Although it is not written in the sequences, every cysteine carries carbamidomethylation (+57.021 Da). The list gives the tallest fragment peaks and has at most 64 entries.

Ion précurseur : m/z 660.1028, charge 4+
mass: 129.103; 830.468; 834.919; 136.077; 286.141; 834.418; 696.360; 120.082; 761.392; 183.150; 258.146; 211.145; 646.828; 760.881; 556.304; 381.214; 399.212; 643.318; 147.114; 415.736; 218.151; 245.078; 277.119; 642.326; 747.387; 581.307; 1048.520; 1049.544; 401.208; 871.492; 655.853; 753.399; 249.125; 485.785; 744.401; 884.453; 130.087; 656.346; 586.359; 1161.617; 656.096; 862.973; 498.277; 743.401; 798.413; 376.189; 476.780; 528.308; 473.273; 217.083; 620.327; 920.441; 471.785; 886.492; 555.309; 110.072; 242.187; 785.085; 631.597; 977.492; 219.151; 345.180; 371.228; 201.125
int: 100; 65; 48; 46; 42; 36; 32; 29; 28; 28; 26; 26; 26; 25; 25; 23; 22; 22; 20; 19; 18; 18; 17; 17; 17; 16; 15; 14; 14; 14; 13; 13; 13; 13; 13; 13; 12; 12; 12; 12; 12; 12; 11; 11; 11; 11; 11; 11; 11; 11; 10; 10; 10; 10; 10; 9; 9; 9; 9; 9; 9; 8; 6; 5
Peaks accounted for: 147.114: y1 | 218.151: y2 | 381.214: y3 | 977.492: y8 | 1048.520: y9 | 1161.617: y10 | 581.307: y10^2 | 646.828: y11^2 | 696.360: y12^2 | 760.881: y13^2 | 834.418: y14^2 | 286.141: b3 | 743.401: b7 | 871.492: b8 | 485.785: b9^2 | 129.103: y1-H2O | 130.087: y1-NH3 | 201.125: y2-NH3 | 476.780: b9-H2O^2 | 258.146: a3 | 655.853: precursor-NH3^4 | 217.083: int(TD) | 242.187: int(IK) | 249.125: int(FE-CO) | 277.119: int(FE) | 345.180: int(KTD) | 376.189: int(VFE) | 401.208: int(LATD) | 473.273: int(KTDK) | 110.072: imm H | 120.082: imm F | 136.077: imm Y | 834.919: y14^2 M+1
Leading candidate: N[Deamidated]GIIKTDKVFEVMLATDRSHYAK
Probability correct: 99%
Mass error: +7.1 ppm; Precursor neutral mass: 2636.382 Da

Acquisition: The material is from Homo sapiens. The protease here was trypsin. The spectra were recorded with HCD fragmentation.